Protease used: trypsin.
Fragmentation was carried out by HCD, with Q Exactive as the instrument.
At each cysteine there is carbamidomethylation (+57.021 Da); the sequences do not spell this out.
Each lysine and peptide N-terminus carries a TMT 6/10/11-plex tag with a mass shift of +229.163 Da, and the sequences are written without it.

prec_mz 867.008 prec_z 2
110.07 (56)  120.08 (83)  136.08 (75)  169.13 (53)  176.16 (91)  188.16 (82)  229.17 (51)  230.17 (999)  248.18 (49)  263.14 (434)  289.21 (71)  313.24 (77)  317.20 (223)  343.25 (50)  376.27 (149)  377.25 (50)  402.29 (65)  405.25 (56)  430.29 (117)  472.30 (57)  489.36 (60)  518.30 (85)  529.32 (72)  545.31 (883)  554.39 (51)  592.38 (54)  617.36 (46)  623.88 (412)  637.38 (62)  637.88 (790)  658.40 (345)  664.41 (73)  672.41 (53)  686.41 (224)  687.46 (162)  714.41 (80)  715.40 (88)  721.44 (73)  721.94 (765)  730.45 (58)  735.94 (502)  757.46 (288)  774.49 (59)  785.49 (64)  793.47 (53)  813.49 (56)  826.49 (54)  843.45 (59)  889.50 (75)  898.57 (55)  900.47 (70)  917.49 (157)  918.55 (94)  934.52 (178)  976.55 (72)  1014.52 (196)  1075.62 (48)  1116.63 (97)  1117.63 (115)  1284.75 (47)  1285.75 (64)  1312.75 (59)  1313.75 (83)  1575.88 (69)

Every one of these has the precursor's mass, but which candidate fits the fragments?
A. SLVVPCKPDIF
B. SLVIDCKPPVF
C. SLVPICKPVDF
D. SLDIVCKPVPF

Chosen: D (SLDIVCKPVPF). Tally of matched b and y ions: 2 for A, 7 for B, 2 for C and 12 for D.

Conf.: very high
Peak labels: 230.17 is intact tag, 545.31 is b3, 637.88 is b7++, 735.94 is b9++, 263.14 is y2, 658.40 is b4, 757.46 is b5, 686.41 is b8++, 317.20 is b1, 917.49 is b6, 430.29 is b2, 518.30 is internal CK, 120.08 is immonium F, 714.41 is internal VCKP, 889.50 is a6, 976.55 is y6, 289.21 is a1, 402.29 is a2, 730.45 is internal IVCK, 554.39 is internal KPV, 1075.62 is y7, 617.36 is internal VCK